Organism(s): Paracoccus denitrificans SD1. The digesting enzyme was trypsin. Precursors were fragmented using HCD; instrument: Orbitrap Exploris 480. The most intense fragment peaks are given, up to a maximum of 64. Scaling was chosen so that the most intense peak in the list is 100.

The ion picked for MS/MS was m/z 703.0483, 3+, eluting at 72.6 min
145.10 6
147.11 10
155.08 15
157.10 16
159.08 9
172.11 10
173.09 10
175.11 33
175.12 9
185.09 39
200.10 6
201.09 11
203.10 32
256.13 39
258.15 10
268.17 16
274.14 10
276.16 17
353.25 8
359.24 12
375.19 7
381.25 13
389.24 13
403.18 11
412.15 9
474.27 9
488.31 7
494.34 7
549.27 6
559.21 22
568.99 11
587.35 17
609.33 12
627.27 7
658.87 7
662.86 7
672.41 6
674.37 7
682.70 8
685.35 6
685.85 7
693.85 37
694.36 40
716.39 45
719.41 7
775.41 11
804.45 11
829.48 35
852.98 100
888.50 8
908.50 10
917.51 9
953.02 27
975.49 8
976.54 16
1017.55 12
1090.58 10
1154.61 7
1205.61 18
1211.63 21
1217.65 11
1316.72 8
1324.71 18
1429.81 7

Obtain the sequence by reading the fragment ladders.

The 3+ precursor at m/z 703.0483 corresponds to a neutral mass of 2106.123 Da.

y-ion series, C-terminus onward, starting at 19.018 (water plus a proton):
y1 147.11: +128.09 = K
y2 276.16: +129.05 = E
y3 389.24: +113.08 = L/I
y4 488.31: +99.07 = V
y(n) 674.37: +186.06 = perhaps W, or A + D, or E + G (order unknown)
y(n) 775.41: +101.04 = T
y(n) 888.50: +113.09 = L/I
y(n) 1017.55: +129.05 = E
y(n) 1154.61: +137.06 = H
y(n) 1211.63: +57.02 = G
y(n) 1324.71: +113.08 = L/I
What remains between the final y ion and the whole peptide (MH+)? 782.42 = an open gap

b-ion series, N-terminus onward, starting at 1.007 (a proton):
b2 203.10: +202.09 = perhaps A + M, or C + V, or T + T (order unknown)
b3 274.14: +71.04 = A
b4 403.18: +129.04 = E
b(n) 1090.58: +687.40 = an open gap

From b 403.18, y 1324.71 and the neutral mass: 380.25 = an open gap

These steps get as far as (202.09 Da)AE(380.25 Da)LGHELT(186.06 Da)VLEK, leaving the gaps open. Read L as L or I.

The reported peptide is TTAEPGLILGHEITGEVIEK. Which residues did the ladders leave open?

- TT: calculated 202.095, observed 202.09
- PGLI: calculated 380.242, observed 380.25
- GE: calculated 186.064, observed 186.06
Its calculated mass is 2106.121 Da, and the precursor gives 2106.123.

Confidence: very high, 99%
Identified fragments:
147.11	y1
276.16	y2
389.24	y3
488.31	y4
674.37	y6
775.41	y7
888.50	y8
1017.55	y9
1154.61	y10
1211.63	y11
1324.71	y12
662.86	y12++
719.41	y13++
804.45	y15++
852.98	y16++
917.51	y17++
953.02	y18++
203.10	b2
274.14	b3
403.18	b4
1090.58	b11
258.15	y2-H2O
908.50	y17-H2O++
185.09	b2-H2O
256.13	b3-H2O
175.11	a2
375.19	a4
145.10	int. TA-CO
155.08	int. PG
159.08	int. TG
173.09	int. TA
201.09	int. AE
268.17	int. PGL
381.25	int. PGLI
494.34	int. PGLIL